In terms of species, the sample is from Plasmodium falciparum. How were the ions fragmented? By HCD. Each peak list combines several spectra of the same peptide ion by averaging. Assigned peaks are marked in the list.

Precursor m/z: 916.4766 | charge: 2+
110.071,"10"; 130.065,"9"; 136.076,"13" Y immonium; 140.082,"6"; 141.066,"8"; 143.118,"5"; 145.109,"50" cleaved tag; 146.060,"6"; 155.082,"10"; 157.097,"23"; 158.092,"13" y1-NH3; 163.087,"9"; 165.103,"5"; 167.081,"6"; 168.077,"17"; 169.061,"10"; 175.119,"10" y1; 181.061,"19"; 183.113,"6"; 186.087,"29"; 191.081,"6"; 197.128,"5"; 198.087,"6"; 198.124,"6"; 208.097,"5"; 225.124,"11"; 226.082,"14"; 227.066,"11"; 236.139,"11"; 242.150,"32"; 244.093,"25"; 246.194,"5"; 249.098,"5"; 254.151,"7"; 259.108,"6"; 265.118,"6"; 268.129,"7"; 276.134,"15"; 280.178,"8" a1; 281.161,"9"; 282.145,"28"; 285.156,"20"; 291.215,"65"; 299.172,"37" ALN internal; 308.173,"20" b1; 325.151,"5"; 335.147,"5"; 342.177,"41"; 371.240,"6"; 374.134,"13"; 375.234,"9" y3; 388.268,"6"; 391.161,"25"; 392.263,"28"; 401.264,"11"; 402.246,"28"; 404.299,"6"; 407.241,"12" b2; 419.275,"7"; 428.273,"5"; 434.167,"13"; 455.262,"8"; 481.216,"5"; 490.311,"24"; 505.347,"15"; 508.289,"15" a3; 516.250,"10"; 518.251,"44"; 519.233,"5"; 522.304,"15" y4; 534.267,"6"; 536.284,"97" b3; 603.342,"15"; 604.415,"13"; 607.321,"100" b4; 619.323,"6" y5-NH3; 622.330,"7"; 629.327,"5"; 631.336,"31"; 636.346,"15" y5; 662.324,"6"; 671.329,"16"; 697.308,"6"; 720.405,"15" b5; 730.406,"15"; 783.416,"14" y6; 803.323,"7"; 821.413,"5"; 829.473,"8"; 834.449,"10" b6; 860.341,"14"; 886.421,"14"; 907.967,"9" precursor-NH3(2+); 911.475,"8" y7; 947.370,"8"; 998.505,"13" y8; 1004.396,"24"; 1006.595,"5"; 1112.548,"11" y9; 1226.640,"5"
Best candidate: (+144.10)-YVEALNSQFNFLSR (confidence 0.99)
Modifications: an iTRAQ 4-plex tag on the N-terminus
Formula: C81[13C]3H126N21[15N]O24
Explained intensity: 33%
Bonds covered: 12 of 13